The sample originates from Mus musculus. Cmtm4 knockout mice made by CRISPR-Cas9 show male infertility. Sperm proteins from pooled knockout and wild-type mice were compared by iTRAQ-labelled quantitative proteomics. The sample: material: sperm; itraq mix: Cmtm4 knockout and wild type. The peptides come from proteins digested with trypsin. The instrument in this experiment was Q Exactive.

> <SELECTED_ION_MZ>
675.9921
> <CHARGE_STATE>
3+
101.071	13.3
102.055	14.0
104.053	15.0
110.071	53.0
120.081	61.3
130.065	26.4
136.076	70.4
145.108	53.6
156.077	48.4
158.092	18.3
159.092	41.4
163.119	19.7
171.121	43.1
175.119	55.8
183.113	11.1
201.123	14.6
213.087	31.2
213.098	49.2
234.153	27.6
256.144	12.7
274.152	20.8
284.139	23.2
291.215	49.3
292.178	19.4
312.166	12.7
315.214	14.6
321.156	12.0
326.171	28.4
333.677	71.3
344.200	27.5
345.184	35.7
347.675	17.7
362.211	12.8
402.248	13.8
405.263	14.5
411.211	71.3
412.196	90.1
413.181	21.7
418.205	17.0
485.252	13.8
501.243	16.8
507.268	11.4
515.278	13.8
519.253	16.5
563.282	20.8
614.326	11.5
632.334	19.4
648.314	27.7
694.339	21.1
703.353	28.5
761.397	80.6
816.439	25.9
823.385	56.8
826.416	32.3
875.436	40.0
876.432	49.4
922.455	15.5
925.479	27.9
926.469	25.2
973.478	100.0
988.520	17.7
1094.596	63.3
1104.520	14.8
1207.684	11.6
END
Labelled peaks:
y1+ 175.119
y3+ 485.252
y4+ 648.314
y5+ 761.397
y6+ 876.432
y7+ 973.478
y8+ 1104.520
b1+ 274.152
b2+ 411.211
b4+ 694.339
b4++ 347.675
b5+ 823.385
b5++ 412.196
b6+ 922.455
y1-NH3+ 158.092
y2-NH3+ 321.156
PD internal 213.087
PW-CO internal 256.144
PW internal 284.139
PDL internal 326.171
PWE internal 413.181
E immonium 102.055
M immonium 104.053
H immonium 110.071
F immonium 120.081
Y immonium 136.076
W immonium 159.092
whole tag 145.108
ID: [+144.1021]-EHPWEVMPDLYFYR (near certain)
PTMs: an iTRAQ 4-plex tag on the N-terminus; Monoisotopic mass: 2024.9577 Da; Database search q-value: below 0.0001; From protein: Small ribosomal subunit protein uS2 (Rpsa, P14206); Protein positions: 192-205; Taxon: Mus musculus